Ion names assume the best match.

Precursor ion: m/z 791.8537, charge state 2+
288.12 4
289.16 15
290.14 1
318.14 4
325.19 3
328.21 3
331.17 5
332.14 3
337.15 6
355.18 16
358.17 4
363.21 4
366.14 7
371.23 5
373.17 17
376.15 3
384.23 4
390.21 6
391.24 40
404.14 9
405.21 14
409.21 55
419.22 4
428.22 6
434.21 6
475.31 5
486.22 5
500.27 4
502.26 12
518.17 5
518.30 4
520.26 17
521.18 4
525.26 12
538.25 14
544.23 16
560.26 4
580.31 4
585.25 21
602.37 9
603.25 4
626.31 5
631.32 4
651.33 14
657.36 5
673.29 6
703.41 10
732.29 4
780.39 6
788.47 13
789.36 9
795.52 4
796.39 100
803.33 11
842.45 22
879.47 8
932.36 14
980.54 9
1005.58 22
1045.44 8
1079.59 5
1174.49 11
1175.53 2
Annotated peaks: 409.21 [y3 +IYD-[-0.9840]], 538.25 [y4 +E], 651.33 [y5 +L], 544.23 [b5], 932.36 [b8 +WDS], 1045.44 [b9 +L], 1174.49 [b10 +E]
Possible identities:
1) ATEQNWDSLEIYD-[-0.9840]	0.90
Modified residues: amidation on the C-terminus | Molecular formula: C69H99N17O26 | Calculated monoisotopic mass: 1581.6947 Da | Error: -1.2 ppm | Intensity explained: 20% | Bond coverage: 4 of 12 | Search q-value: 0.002 | Observed mass: 1581.693 Da | Order not shown by the fragments: A1-N5, W6-S8, I11-D13

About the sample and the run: Species of origin: Camelus dromedarius. Sample conditions: run type: fraction series; material: supraoptic nucleus; setting: winter; extract: aqueous 2,5-dihydroxybenzoic acid extract, C18 HPLC fraction. These peptides were analyzed without prior protease digestion. Data acquired on impact HD.